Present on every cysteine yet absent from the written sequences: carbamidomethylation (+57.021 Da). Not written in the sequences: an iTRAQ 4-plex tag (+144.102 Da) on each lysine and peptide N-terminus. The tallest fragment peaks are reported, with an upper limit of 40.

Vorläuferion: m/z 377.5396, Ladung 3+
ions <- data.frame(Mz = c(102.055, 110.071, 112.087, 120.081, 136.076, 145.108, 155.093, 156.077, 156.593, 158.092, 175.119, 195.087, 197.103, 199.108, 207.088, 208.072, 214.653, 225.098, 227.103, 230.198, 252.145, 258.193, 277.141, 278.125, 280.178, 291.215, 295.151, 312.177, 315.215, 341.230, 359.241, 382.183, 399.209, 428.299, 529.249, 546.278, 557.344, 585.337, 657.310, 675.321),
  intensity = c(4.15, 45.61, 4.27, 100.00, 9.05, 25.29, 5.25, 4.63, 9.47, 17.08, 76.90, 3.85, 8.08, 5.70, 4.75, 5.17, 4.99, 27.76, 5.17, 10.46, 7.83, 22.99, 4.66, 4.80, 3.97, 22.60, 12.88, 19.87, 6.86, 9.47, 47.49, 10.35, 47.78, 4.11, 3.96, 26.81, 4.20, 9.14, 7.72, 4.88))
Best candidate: LTPEFSHR
Match confidence: high, 99%
Also possible: none found
Calculated monoisotopic mass: 1129.6002 Da; Precursor error: -2.8 ppm; Explained intensity: 87%; Backbone bonds with an ion: 7 of 7; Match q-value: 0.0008; Source protein: Glutathione S-transferase LANCL1 (Lancl1, O89112); Residues: 28-35; Observed mass: 1129.597 Da; Residues the ladder does not order: none
Peak annotations: 102.055 is immonium E, 110.071 is immonium H, 112.087 is immonium R-NH3, 120.081 is immonium F, 145.108 is intact tag, 156.593 is y2²⁺, 158.092 is y1-NH3, 175.119 is y1, 197.103 is int SH-CO, 199.108 is int TP, 207.088 is int SH-H2O, 225.098 is int SH, 227.103 is int PE, 230.198 is a1, 258.193 is b1, 295.151 is y2-NH3, 312.177 is y2, 341.230 is b2-H2O, 359.241 is b2, 382.183 is y3-NH3, 399.209 is y3, 428.299 is a3, 529.249 is y4-NH3, 546.278 is y4, 557.344 is a4, 585.337 is b4, 657.310 is y5-H2O, 675.321 is y5

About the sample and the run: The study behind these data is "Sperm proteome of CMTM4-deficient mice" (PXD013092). Sample: Mus musculus. Recorded for this sample: material: sperm; itraq mix: Cmtm4 knockout and wild type. Proteins were cut into peptides with trypsin. The mass spectrometer used for acquisition was Q Exactive.